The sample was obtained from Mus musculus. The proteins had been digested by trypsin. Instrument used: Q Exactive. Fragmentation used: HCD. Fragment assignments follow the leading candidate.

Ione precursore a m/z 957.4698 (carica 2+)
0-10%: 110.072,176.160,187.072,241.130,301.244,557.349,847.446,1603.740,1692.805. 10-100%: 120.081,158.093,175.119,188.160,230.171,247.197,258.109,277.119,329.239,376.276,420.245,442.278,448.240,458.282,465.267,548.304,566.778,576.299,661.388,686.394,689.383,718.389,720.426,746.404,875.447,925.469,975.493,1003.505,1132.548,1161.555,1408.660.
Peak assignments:
imm(F): 120.081
y1-17: 158.093
y1: 175.119
intact tag: 230.171
a1: 420.245
y4-64: 442.278
b1: 448.240
a2: 548.304
b2: 576.299
a3: 661.388
b3: 689.383
y6-64: 718.389
b4: 746.404
b5: 875.447
precursor-64^2: 925.469
y8-64: 975.493
b6: 1003.505
b7: 1132.548
y10-64: 1161.555
b9: 1408.660
Rank 1: [+229.1629]-W[+31.9898]QIGEQEFEALM[+15.9949]R (0.90)
Precursor error: +3.1 ppm
Explained intensity: 70%
Source protein: Alpha-adducin (Add1, Q9QYC0)
Protein positions: 370-382
Organism: Mus musculus